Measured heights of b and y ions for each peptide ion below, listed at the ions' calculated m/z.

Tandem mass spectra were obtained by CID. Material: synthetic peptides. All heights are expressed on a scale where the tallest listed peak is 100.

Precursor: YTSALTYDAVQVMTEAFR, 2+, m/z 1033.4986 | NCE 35
322.187	5	y2
352.150	6	b3
393.224	9	y3
423.187	3	b4
522.267	20	y4
536.271	2	b5
576.298	2	y10^2
623.315	46	y5
633.811	3	y11^2
637.319	17	b6
754.355	58	y6
800.383	14	b7
822.409	6	y14^2
853.424	74	y7
901.443	21	y16^2
915.409	20	b8
951.967	10	y17^2
981.482	100	y8
986.447	1	b9
1080.551	30	y9
1085.515	19	b10
1151.588	41	y10
1213.573	32	b11
1266.615	84	y11
1312.642	44	b12
1429.678	78	y12
1443.682	17	b13
1530.726	93	y13
1643.810	10	y14
1673.773	11	b15
1714.847	2	y15
1801.879	1	y16
1891.878	18	b17

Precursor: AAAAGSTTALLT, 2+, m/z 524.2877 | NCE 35
214.119	12	b3
233.150	20	y2
285.156	16	b4
342.177	7	b5
346.234	9	y3
417.271	7	y4
429.209	13	b6
530.257	2	b7
619.366	16	y6
631.305	7	b8
702.342	19	b9
706.398	7	y7
763.420	15	y8
815.426	72	b10
834.457	16	y9
905.494	3	y10
928.510	100	b11

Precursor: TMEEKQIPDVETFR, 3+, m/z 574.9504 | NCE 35
175.119	1	y1
212.121	1	y3^2
233.095	6	b2
310.141	1	b5^2
322.187	2	y2
326.177	1	y5^2
362.138	1	b3
374.171	1	b6^2
383.690	1	y6^2
423.235	8	y3
430.713	15	b7^2
432.217	100	y7^2
479.239	5	b8^2
488.759	4	y8^2
491.181	3	b4
536.753	4	b9^2
552.278	12	y4
586.287	3	b10^2
616.835	2	y10^2
619.276	2	b5
651.346	8	y5
681.357	7	y11^2
701.332	2	b12^2
745.878	78	y12^2
747.334	22	b6
766.373	4	y6
811.398	3	y13^2
860.418	37	b7
863.426	39	y7
957.471	1	b8
976.510	1	y8
1072.498	1	b9
1104.568	1	y9

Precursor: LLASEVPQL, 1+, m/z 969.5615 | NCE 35
298.213	7	b3
357.213	83	y3
385.245	1	b4
456.282	11	y4
514.287	8	b5
585.324	15	y5
613.356	100	b6
672.356	3	y6
710.408	3	b7
743.393	3	y7
838.467	18	b8
856.477	2	y8